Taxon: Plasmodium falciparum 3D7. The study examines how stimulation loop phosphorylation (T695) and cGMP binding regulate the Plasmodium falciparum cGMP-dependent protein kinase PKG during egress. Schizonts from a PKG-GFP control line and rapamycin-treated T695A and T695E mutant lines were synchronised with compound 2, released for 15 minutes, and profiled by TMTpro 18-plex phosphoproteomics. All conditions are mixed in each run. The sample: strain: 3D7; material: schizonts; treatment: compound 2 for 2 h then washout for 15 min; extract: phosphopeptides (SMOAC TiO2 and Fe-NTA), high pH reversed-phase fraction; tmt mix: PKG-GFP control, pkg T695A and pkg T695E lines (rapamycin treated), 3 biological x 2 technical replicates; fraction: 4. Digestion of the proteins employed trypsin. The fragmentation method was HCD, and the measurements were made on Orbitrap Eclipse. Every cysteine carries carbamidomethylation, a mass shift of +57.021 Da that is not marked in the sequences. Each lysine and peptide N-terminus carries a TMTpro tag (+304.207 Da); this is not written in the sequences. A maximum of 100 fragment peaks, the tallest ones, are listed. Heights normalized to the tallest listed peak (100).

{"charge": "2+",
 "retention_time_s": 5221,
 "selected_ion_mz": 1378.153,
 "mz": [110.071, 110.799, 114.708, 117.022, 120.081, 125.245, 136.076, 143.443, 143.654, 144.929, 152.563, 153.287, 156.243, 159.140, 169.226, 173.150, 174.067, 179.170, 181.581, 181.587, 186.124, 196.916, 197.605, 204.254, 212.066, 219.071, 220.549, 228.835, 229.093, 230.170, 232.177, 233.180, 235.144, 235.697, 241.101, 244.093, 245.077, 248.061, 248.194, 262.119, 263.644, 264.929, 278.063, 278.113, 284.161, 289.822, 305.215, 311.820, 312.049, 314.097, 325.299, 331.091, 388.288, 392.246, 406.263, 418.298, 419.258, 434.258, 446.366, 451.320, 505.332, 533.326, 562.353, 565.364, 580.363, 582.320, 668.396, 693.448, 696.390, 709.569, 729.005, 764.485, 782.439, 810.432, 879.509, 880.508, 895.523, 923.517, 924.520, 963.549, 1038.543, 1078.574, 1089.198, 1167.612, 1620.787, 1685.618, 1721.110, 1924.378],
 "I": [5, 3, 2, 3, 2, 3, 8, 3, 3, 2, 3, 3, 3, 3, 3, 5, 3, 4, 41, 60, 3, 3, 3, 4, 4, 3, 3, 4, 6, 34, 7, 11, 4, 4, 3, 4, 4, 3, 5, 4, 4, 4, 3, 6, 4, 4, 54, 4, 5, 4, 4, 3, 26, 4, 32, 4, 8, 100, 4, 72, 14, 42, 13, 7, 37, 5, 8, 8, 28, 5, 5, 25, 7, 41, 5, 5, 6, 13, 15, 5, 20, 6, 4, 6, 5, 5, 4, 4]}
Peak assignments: 451.320 -> y1 | 580.363 -> y2 | 693.448 -> y3 | 764.485 -> y4 | 879.509 -> y5 | 434.258 -> b1 | 533.326 -> b2 | 696.390 -> b3 | 810.432 -> b4 | 923.517 -> b5 | 1038.543 -> b6 | 562.353 -> y2-H2O | 406.263 -> a1 | 505.332 -> a2 | 668.396 -> a3 | 782.439 -> a4 | 895.523 -> a5 | 244.093 -> DQ internal | 278.113 -> YN internal | 136.076 -> imm(Y) | 305.215 -> intact tag | 880.508 -> y5 M+1 | 924.520 -> b5 M+1
Candidates, best first:
1. EVYNIDQGQNDDT[Phospho]DAIEK	99%
Modifications: phosphorylation on T13
Formula: C101[13C]14H182N25[15N]4O46P
Intensity explained: 58%
Bond coverage: 11 of 17
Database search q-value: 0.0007